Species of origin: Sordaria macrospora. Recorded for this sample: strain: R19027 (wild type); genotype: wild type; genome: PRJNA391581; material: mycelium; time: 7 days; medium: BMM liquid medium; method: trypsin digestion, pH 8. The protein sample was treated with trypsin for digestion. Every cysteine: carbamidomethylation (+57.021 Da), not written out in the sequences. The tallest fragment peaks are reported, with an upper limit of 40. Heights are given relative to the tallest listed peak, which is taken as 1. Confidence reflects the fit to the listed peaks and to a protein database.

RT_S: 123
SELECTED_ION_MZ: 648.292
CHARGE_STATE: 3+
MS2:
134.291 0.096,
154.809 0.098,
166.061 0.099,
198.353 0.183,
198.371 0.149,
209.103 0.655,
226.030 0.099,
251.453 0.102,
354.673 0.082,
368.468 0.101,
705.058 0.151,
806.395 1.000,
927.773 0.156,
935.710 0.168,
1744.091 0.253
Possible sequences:
- AHSAM[+15.9949]TEQHQPHYYAR: 60%
- something else: 40%
Measured neutral mass: 1941.854 Da
Matched peaks: {"806.395": "y6", "209.103": "b2"}